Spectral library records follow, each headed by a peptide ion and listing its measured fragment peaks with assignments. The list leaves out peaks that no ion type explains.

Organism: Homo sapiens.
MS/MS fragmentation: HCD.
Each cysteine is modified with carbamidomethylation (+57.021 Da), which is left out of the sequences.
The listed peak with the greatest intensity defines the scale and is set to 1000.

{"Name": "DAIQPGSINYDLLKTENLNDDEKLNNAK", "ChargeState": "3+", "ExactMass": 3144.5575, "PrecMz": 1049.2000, "peak_mz": [242.11,242.15,272.16,278.11,282.14,300.16,315.17,332.20,355.20,393.14,446.24,469.24,559.32,687.42,816.46,931.49,1046.51,1125.57,1160.56,1273.63,1287.63,1351.19,1359.69,1387.66,1516.73,1599.78,1600.75,1617.78,1728.84,1745.84,1972.05], "abundance": [103,547,280,71,76,1000,63,83,59,109,230,61,324,65,236,233,99,71,249,120,83,367,608,87,89,73,112,391,105,275,88], "assignment": ["PGS internal","IQ internal","a3","NY internal","b3-H2O","b3","y3-NH3","y3","PGSI internal","NYD internal","y4","PGSIN internal","y5","y6","y7","y8","y9","y19²⁺","y10","y11","b12","y24-NH3²⁺","y24²⁺","y12","y13","y14-H2O","y14-NH3","y14","y15-NH3","y15","y17"]}
Confidence: highly likely, 90%

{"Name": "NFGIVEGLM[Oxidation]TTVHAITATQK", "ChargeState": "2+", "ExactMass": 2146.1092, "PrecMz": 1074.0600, "peak_mz": [120.08,129.10,130.09,147.11,234.12,257.16,262.12,319.14,358.21,376.22,432.23,447.26,548.30,661.39,732.43,800.40,869.49,968.56,1069.60,1170.65,1317.67,1423.78,1487.78,1552.84,1616.83,1617.84], "abundance": [416,331,245,279,218,111,706,1000,293,216,439,127,517,125,485,294,688,196,226,354,281,291,344,243,129,185], "assignment": ["imm F","y1-H2O","y1-NH3","y1","a2","y2-H2O","b2","b3","y3-H2O","y3","b4","y4","y5","y6","y7","b15²⁺","y8","y9","y10","y11","y12","y14-CH4SO","y14","y15-CH4SO","y15","y15 isotope"]}
Confidence: almost certain, 99%

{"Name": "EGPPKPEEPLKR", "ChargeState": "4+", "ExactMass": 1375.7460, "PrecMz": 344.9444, "peak_mz": [169.06,175.12,257.18,266.11,290.17,298.43,298.68,303.22,312.70,332.87,356.15,365.22,377.22,397.57,416.30,434.75,498.80,513.35,642.39,771.44,868.49], "abundance": [121,175,202,184,36,250,243,41,88,113,114,334,40,149,39,1000,94,307,215,160,184], "assignment": ["b2-H2O","y1","y4²⁺","b3-H2O","y7³⁺","y10⁴⁺","y10⁴⁺ isotope","y2","y5-H2O²⁺","y8³⁺","PEE internal","y9³⁺","y6-H2O²⁺","y10³⁺","y3","y7²⁺","y8²⁺","y4","y5","y6","y7"]}
Confidence: almost certain, 99%

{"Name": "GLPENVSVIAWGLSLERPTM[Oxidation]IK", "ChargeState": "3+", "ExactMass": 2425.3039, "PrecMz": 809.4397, "peak_mz": [129.10,130.09,143.12,147.11,159.09,171.11,300.19,341.15,371.23,440.21,527.24,630.85,723.89,727.42,752.74,759.41,761.43,783.95,815.95,865.48,877.01,909.00,958.54,983.56,1003.56,1015.56,1026.60,1080.08,1090.59,1128.61,1203.67,1260.70,1382.79,1446.78,1517.81], "abundance": [225,122,447,223,235,170,171,1000,149,418,140,117,224,180,239,311,131,190,491,229,248,728,209,141,119,318,162,172,233,148,109,391,105,238,216], "assignment": ["y1-H2O","y1-NH3","a2","y1","imm W","b2","SVI internal","PEN internal","SVIA internal","PENV internal","PENVS internal","y11²⁺","y12²⁺","y13-CH4SO²⁺","y20³⁺","y13²⁺","y6","y14-CH4SO²⁺","y14²⁺","y15²⁺","y16-CH4SO²⁺","y16²⁺","y17²⁺","y18-CH4SO²⁺","y8","y18²⁺","y9-CH4SO","y19²⁺","y9","y20²⁺","y10","y11","y12-CH4SO","y12","y13"]}
Confidence: almost certain, 99%